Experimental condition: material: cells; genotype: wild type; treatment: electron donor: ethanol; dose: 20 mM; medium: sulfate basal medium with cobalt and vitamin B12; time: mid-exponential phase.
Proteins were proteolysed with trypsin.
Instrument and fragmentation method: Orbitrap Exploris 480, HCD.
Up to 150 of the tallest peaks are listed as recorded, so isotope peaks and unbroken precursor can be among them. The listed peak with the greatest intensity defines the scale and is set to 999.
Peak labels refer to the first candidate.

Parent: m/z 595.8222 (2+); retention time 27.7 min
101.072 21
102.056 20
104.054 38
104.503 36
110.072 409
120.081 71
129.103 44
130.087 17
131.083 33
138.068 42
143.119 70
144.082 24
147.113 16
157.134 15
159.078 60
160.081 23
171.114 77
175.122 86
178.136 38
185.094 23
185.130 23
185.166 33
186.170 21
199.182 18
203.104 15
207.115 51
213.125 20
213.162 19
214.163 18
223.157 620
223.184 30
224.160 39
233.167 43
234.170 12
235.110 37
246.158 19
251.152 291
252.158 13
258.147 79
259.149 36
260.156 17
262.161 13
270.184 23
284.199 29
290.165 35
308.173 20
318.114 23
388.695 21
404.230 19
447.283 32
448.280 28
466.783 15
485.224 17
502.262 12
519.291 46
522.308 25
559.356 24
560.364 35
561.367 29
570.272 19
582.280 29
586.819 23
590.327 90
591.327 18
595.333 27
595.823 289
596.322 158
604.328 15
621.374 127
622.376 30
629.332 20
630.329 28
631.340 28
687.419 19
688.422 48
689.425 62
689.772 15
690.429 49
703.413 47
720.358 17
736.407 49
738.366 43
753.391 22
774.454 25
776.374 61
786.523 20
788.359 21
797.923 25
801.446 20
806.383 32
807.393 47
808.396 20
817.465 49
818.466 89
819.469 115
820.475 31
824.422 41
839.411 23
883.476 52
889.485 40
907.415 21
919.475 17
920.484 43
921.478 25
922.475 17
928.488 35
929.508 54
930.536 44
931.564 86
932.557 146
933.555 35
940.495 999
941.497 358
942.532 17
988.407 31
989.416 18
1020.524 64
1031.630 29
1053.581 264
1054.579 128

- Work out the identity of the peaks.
  175.122 y1
522.308 y4
621.374 y5
736.407 y6
883.476 y7
940.495 y8
1053.581 y9
251.152 b2
308.173 b3
570.272 b5
404.230 y3-NH3
290.165 b3-H2O
223.157 a2
586.819 prec-H2O^2+
595.823 prec^2+
143.119 internal-IG-CO
171.114 internal-IG
110.072 imm(H)
120.081 imm(F)
224.160 a2 iso1
252.158 b2 iso1
596.322 prec^2+ iso1
622.376 y5 iso1
941.497 y8 iso1
1054.579 y9 iso1

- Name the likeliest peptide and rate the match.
  1. HIGFDVTFVR (prob. 0.99)

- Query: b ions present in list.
  b2, b3 and b5.

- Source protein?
  Cysteine--tRNA ligase (cysS, A0A4P6HKR2, Solidesulfovibrio carbinolicus), residues 55 to 64.